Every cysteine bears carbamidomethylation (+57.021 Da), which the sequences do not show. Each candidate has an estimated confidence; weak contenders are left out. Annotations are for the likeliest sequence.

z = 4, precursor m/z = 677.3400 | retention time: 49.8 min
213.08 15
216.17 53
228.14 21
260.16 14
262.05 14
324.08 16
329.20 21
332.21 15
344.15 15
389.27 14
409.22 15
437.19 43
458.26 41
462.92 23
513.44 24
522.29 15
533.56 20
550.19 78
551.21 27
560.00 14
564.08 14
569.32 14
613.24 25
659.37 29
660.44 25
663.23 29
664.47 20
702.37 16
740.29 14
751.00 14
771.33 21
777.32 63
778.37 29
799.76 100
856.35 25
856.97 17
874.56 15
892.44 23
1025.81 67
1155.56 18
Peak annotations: 260.16 is y_2, 324.08 is b_3, 332.21 is b_6++, 344.15 is y_3-NH3 or y_6++, 389.27 is b_7++, 409.22 is a_4 or y_7++, 437.19 is b_4, 458.26 is y_4, 462.92 is b_8++ or y_13+++, 522.29 is a_5, 533.56 is y_15+++, 550.19 is b_5, 551.21 is b_5 M+1, 569.32 is y_5-H2O, 663.23 is b_6, 751.00 is y_14++, 777.32 is b_7, 778.37 is b_7 M+1, 799.76 is y_15++, 856.35 is y_16++ or y_8-H2O, 874.56 is y_8, 1155.56 is y_11
Putative peptide: HDAIILNFANPDMVGHSGMVEPTIK
Estimated confidence: firm, 99%
Error: +0.1 ppm; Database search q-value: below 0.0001; Source protein: 2,3-bisphosphoglycerate-independent phosphoglycerate mutase (gpmI, P39773); Observed mass: 2705.331 Da; Order taken from the database: H1-A3, F8-N10, D12-V14, G15-S17, G18-E21, P22-T23, I24-K25

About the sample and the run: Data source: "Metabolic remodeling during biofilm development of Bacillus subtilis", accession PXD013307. The sample material stems from Bacillus subtilis subsp. subtilis NCIB 3610 = ATCC 6051 = DSM 10. Sample details: strain: NCIB 3610; material: pellicle biofilm cells; time: 28 h. Enzyme: trypsin. Fragmentation used: HCD. Fragment tolerance: 0.5 m/z.